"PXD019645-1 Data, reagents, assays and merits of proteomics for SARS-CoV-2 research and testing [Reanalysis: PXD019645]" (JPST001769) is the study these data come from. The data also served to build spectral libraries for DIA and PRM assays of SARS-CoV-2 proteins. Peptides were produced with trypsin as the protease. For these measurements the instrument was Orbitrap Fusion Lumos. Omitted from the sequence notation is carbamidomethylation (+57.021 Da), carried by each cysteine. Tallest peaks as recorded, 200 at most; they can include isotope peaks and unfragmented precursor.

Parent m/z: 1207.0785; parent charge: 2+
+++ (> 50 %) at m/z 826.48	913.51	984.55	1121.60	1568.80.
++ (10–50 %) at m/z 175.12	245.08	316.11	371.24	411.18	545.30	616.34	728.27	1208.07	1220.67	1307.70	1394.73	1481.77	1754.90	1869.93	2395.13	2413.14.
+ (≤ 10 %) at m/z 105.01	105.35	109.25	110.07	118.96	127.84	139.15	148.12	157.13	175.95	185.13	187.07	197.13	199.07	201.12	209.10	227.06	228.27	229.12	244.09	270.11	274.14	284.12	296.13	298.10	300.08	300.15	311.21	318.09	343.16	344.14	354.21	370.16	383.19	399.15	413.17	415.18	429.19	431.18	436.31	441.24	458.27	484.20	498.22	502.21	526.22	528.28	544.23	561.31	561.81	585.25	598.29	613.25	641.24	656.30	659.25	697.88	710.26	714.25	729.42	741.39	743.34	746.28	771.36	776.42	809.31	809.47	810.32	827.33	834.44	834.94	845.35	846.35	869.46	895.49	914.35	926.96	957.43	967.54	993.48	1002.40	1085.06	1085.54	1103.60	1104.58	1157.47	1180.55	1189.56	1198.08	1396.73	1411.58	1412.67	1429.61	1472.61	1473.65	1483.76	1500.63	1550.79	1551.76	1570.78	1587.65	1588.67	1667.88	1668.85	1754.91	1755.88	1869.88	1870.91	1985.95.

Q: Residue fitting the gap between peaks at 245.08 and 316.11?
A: They sit 71.03 apart, and that matches alanine (A) (residue mass 71.04).

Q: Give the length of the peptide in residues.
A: It contains 24 residues.

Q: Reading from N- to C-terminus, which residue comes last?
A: The residue is arginine (R).

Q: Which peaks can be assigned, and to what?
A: 175.12 = y1, 371.24 = y3, 458.27 = y4, 545.30 = y5, 616.34 = y6, 729.42 = y7, 826.48 = y8, 913.51 = y9, 984.55 = y10, 1121.60 = y11, 1220.67 = y12, 1307.70 = y13, 1394.73 = y14, 697.88 = y14^2, 1481.77 = y15, 741.39 = y15^2, 1568.80 = y16, 1667.88 = y17, 834.44 = y17^2, 1754.91 = y18, 1869.93 = y19, 245.08 = b2, 316.11 = b3, 429.19 = b4, 544.23 = b5, 659.25 = b6, 746.28 = b7, 845.35 = b8, 1429.61 = b14, 1500.63 = b15, 354.21 = y3-NH3, 441.24 = y4-NH3, 528.28 = y5-NH3, 895.49 = y9-H2O, 1103.60 = y11-H2O, 1104.58 = y11-NH3, 1550.79 = y16-H2O, 1551.76 = y16-NH3, 926.96 = y19-NH3^2, 227.06 = b2-H2O, 298.10 = b3-H2O, 411.18 = b4-H2O, 526.22 = b5-H2O, 641.24 = b6-H2O, 728.27 = b7-H2O, 827.33 = b8-H2O, 1411.58 = b14-H2O, 1198.08 = precursor-H2O^2, 2413.14 = precursor, 157.13 = int(AL-CO), 185.13 = int(AL), 187.07 = int(DA), 197.13 = int(PV), 201.12 = int(LD-CO), 209.10 = int(HA), 229.12 = int(LD), 274.14 = int(SVS), 296.13 = int(HAS), 300.08 = int(DDS-H2O), 300.15 = int(DAL), 318.09 = int(DDS), 344.14 = int(LDD), 431.18 = int(LDDS), 110.07 = imm(H), 846.35 = b8 iso1, 1870.91 = y19 iso1

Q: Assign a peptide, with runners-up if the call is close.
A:
#1 EDALDDSVSSSSVHASPLASSPVR | 0.99